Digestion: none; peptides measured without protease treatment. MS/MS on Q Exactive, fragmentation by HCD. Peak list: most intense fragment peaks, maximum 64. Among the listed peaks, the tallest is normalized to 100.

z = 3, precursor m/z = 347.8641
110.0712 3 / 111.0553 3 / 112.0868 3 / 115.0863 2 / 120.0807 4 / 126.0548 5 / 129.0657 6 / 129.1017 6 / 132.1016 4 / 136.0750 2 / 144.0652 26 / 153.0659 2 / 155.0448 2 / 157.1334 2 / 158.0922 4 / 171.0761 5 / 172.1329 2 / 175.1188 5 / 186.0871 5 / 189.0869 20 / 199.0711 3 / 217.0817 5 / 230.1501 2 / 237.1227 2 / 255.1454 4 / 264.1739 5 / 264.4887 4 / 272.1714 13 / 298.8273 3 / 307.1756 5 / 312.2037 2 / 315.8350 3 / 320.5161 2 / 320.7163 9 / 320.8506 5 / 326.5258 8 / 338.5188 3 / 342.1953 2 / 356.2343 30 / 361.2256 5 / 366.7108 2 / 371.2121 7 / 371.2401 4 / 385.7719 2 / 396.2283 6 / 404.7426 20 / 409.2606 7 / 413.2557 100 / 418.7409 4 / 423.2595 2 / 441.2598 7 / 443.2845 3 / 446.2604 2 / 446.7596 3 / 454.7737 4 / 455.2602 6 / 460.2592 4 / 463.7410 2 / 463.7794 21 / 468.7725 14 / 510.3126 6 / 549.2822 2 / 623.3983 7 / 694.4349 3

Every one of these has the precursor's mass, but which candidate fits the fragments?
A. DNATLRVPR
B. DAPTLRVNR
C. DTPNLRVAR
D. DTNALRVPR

Result: D, DTNALRVPR.

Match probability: 99%
Peak annotations: 112.0868: immonium R-NH3, 158.0922: y1-NH3, 175.1188: y1, 186.0871: int NA, 189.0869: a2, 199.0711: b2-H2O, 217.0817: b2, 255.1454: y2-NH3, 264.1739: y4++, 272.1714: y2, 312.2037: y5-NH3++, 320.7163: y5++, 356.2343: y6++, 371.2401: y3, 404.7426: y7-NH3++, 413.2557: y7++, 454.7737: y8-H2O++, 463.7794: y8++, 510.3126: y4-NH3, 623.3983: y5-NH3, 694.4349: y6-NH3